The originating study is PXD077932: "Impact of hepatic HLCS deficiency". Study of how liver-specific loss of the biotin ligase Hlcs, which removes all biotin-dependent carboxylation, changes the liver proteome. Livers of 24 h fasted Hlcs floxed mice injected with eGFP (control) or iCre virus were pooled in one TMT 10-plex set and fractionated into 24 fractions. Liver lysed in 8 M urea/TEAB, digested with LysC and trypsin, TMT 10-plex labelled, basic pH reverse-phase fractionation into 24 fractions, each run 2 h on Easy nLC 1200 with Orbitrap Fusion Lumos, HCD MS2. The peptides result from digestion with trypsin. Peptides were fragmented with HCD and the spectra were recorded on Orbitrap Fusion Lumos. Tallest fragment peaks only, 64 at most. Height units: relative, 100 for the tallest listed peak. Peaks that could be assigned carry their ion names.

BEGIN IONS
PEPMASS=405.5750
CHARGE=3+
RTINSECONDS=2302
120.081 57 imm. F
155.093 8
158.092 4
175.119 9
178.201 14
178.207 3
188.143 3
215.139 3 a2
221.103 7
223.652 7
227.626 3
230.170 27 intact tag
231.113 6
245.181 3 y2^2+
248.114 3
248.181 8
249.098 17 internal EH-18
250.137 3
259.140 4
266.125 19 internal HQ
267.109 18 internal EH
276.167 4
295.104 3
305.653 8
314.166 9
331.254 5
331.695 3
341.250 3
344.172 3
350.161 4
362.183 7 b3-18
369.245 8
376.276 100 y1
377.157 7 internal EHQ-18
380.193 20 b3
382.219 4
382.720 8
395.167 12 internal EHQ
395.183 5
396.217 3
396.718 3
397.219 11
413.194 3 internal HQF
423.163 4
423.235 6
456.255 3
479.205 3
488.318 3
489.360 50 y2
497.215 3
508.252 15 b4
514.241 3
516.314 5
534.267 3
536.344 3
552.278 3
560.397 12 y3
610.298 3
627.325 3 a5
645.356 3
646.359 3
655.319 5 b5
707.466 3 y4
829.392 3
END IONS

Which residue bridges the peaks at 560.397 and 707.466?
The step is 147.069; phenylalanine (F) has residue mass 147.068 and matches it.

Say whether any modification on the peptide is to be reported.
Yes, record a TMT 6/10/11-plex tag on K8.

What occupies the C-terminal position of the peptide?
That is lysine (K).

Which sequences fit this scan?
LEHQFALK(tmt) (secure)